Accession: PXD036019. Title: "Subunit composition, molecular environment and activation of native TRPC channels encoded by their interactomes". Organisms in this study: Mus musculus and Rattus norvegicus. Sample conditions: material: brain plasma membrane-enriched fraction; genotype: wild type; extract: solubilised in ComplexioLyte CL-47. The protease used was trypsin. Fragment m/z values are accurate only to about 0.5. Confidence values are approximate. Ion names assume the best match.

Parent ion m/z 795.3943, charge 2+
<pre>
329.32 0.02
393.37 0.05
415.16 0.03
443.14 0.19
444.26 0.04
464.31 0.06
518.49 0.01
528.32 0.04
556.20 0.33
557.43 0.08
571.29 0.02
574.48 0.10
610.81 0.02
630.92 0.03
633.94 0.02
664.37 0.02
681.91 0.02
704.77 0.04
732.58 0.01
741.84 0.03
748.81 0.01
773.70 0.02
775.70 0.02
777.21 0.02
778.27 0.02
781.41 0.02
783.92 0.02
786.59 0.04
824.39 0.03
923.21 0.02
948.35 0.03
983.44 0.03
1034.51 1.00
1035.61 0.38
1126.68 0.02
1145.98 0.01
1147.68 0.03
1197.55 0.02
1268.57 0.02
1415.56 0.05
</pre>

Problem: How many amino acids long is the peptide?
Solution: Peptide length = 14 residues.

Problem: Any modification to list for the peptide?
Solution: Yes, modified as follows: cyclisation to pyroglutamate on the N-terminus, carbamidomethylation on C8 and oxidation on M13.

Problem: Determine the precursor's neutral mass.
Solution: The calculation (m/z − 1.00728) × 2 returns 1588.774 Da.

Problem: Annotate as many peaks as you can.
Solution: 393.37 y3 | 415.16 a4 | 443.14 b4 | 444.26 b4 isotope | 464.31 y4 | 528.32 a5 | 556.20 b5 | 574.48 y10(2+) | 630.92 y11(2+) | 664.37 y6 | 786.59 prec-H2O(2+) | 824.39 y7 | 1034.51 y9 | 1035.61 y9 isotope | 1126.68 b10 | 1147.68 y10 | 1197.55 b11 | 1268.57 b12 | 1415.56 b13

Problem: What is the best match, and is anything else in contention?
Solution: (-17.03)-QAFLLPIC(+57.02)EAAAM(+15.99)R
Assignment confidence: 0.99

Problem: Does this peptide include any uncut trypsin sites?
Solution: None were missed.